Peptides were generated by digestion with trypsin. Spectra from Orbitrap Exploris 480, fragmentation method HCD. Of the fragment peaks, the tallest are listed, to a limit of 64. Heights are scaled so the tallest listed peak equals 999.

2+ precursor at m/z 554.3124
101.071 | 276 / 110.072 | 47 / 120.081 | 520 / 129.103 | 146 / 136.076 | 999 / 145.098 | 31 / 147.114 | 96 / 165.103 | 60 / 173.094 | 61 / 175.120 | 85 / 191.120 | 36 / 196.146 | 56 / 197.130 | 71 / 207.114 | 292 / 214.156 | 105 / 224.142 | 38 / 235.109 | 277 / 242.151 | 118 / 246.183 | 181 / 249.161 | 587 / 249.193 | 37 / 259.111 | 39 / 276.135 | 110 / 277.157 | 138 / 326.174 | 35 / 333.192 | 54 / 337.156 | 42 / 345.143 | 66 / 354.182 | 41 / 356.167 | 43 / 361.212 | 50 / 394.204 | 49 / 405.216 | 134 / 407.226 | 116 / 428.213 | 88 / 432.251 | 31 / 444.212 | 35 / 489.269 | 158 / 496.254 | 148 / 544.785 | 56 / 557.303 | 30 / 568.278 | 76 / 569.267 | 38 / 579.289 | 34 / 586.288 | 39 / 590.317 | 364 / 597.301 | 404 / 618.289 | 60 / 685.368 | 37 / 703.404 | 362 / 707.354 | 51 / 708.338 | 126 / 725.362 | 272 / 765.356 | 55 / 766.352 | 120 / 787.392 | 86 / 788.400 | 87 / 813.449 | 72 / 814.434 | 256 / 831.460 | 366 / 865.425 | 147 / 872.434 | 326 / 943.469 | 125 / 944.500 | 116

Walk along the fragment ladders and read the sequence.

With m/z 554.3124 and charge 2+, the precursor has a neutral mass of 1106.610 Da.

y-ion ladder, read starting at the C-terminus, from H2O plus a proton (19.018):
y1 147.114: +128.096 = K
y2 246.183: +99.069 = V
y3 361.212: +115.029 = D
y4 432.251: +71.039 = A
y5 489.269: +57.018 = G
y6 590.317: +101.048 = T
y7 703.404: +113.087 = L/I
y8 831.460: +128.056 = Q
Final y -> MH+: 276.16 = a gap consistent with L/I + Y

The b ions, taken from the N-terminus, build up from a proton (1.007):
b2 277.157: +276.150 = a gap consistent with L/I + Y
b3 405.216: +128.059 = Q

Sequence with mass gaps: {276.150}QLTGADVK. Each L may be isoleucine.

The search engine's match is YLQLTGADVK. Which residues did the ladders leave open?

Gap 276.150 -> YL (276.147)
Its calculated mass is 1106.597 Da, and the precursor gives 1106.610.

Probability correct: 0.99
Peaks accounted for:
ion	m/z
y_1	147.114
y_2	246.183
y_3	361.212
y_4	432.251
y_5	489.269
y_6	590.317
y_7	703.404
y_8	831.460
b_2	277.157
b_3	405.216
y_1-H2O	129.103
y_8-H2O	813.449
y_8-NH3	814.434
y_8-H2O²⁺	407.226
a_2	249.161
internal-LQ-CO	214.156
internal-LQ	242.151
internal-TGAD	345.143
immonium Q	101.071
immonium Y	136.076
Probably mixed in: YAFQTYTGR (2+, m/z 553.77): y_1 175.120, b_2 235.109, y_3 333.192, y_4 496.254, y_5 597.301, y_6 725.362, y_7 872.434, y_8 943.469